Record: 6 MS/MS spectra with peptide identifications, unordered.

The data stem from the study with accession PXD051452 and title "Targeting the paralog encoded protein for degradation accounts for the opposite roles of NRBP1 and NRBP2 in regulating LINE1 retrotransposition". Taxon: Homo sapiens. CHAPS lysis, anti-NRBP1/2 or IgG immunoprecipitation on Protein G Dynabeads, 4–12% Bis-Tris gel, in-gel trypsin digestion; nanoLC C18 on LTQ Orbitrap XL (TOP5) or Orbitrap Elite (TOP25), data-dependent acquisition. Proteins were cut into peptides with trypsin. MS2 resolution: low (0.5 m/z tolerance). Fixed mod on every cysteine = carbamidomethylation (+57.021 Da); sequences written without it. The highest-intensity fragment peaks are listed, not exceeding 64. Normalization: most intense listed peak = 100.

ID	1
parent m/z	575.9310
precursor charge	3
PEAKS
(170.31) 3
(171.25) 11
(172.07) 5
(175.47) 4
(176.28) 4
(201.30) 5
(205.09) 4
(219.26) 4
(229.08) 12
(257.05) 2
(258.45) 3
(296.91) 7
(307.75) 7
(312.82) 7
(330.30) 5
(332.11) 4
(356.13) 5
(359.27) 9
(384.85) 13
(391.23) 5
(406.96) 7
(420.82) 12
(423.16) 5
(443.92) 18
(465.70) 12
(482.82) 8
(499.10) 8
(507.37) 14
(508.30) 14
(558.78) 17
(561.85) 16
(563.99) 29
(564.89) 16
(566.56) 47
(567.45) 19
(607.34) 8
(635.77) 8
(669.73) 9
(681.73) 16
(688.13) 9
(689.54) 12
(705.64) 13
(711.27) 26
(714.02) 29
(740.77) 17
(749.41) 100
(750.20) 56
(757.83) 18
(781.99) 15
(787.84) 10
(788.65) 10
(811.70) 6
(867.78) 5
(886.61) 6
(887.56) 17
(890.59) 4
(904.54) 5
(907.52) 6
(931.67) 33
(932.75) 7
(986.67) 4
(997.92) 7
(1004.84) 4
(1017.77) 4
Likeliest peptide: DLADKETLENM[Oxidation]M[Oxidation]QR (90%)
Modified residues: oxidation on M11 and oxidation on M12 | Elemental formula: C68H116N20O28S2 | Theoretical neutral mass: 1724.7709 Da | Precursor error: +0.1 ppm | Bond coverage: 4 of 13 | Protein's organism: Homo sapiens
Annotation:
229.08	b2
356.13	y5++
420.82	y6++
443.92	b8++
508.30	b9++
711.27	y5
714.02	y11++
749.41	y12++
886.61	b8

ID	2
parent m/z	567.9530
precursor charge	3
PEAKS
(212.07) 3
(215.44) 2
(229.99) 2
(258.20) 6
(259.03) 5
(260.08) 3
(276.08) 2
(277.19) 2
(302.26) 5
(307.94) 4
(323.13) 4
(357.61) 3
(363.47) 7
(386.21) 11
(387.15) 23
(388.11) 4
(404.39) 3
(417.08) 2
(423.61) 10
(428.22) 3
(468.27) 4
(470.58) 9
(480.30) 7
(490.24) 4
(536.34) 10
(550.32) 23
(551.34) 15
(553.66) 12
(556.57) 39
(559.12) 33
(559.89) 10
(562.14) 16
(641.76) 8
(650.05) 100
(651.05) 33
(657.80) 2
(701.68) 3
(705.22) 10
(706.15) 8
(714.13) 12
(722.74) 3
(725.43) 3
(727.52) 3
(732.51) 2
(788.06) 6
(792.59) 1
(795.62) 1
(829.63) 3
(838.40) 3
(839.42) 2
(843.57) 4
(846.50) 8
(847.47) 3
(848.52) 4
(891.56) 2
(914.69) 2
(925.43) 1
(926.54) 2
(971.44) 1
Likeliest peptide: QFQPNQINENWKR (99%)
Modified residues: none | Elemental formula: C75H112N24O22 | Theoretical neutral mass: 1700.8383 Da | Precursor error: -0.7 ppm | Bond coverage: 6 of 12 | Protein's organism: Homo sapiens
Annotation:
258.20	b2-H2O
276.08	b2
302.26	y4++
386.21	b3-H2O
387.15	b3-NH3
388.11	b3-NH3 M+1
423.61	y6++
480.30	y7++
550.32	b9++
562.14	precursor-H2O+++
650.05	y10++
705.22	y11-H2O++ or y11-NH3++
714.13	y11++
725.43	b6-H2O
732.51	y5
838.40	b7-H2O
846.50	y6
847.47	y6 M+1

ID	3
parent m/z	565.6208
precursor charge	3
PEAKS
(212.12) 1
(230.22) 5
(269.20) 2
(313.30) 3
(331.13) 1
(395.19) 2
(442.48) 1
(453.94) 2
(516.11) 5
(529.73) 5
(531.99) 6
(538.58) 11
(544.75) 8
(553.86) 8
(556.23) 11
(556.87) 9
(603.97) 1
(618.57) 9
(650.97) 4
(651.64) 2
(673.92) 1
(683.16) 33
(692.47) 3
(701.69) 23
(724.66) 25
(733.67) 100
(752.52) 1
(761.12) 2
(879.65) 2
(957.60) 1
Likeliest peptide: TKTEISEM[Oxidation]NRNISR (90%)
Modified residues: oxidation on M8 | Elemental formula: C67H119N23O26S | Theoretical neutral mass: 1693.8417 Da | Precursor error: -0.7 ppm | Bond coverage: 5 of 13 | Protein's organism: Homo sapiens
Annotation:
230.22	b2
313.30	b3-H2O
395.19	b7++
453.94	y7++
531.99	y13+++
556.23	b5-NH3
618.57	y10++
683.16	y11++
724.66	y12-H2O++ or y12-NH3++
733.67	y12++

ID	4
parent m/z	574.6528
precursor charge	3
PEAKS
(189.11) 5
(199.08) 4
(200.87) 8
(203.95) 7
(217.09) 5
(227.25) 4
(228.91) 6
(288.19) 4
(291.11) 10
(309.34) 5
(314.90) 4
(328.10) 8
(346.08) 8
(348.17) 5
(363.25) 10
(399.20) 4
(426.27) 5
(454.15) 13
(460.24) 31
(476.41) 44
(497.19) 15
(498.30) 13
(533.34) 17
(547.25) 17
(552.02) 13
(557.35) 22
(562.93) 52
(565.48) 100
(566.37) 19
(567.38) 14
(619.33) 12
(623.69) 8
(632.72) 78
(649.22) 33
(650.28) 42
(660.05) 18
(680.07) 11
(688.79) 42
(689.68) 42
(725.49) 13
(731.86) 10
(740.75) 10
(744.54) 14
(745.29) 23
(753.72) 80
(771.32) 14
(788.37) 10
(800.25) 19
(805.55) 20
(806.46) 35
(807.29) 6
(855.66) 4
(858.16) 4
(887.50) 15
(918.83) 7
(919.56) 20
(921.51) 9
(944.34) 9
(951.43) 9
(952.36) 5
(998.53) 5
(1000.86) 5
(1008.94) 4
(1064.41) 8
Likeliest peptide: DTELAKLPEGTLGHIK (99%)
Modified residues: none | Elemental formula: C76H128N20O25 | Theoretical neutral mass: 1720.9359 Da | Precursor error: +0.4 ppm | Bond coverage: 8 of 15 | Protein's organism: Homo sapiens
Annotation:
189.11	a2
217.09	b2
328.10	b3-H2O
346.08	b3
363.25	y7++
454.15	y4
476.41	y9++
632.72	y12++
680.07	y13-H2O++
688.79	y13++
725.49	y7
731.86	b14++
744.54	y14-H2O++
753.72	y14++
771.32	b7
788.37	b15++
951.43	y9
952.36	y9 M+1

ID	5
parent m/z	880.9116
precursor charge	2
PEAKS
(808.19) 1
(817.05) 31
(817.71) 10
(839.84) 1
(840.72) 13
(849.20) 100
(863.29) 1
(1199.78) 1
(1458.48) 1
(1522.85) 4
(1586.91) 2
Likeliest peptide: RM[Oxidation]EELHNQEM[Oxidation]QKR (90%)
Modified residues: oxidation on M2 and oxidation on M10 | Elemental formula: C69H117N25O25S2 | Theoretical neutral mass: 1759.8094 Da | Precursor error: -0.4 ppm | Bond coverage: 0 of 12 | Protein's organism: Homo sapiens
Annotation:
817.71	y6-H2O

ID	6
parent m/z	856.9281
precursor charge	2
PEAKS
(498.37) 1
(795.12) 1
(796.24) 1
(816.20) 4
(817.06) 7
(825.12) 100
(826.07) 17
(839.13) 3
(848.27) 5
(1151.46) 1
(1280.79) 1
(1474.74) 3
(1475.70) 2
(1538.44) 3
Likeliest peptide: RM[Oxidation]EELHNQEVQKR (90%)
Modified residues: oxidation on M2 | Elemental formula: C69H117N25O24S | Theoretical neutral mass: 1711.8424 Da | Precursor error: -0.4 ppm | Bond coverage: 1 of 12 | Protein's organism: Homo sapiens
Annotation:
1151.46	y9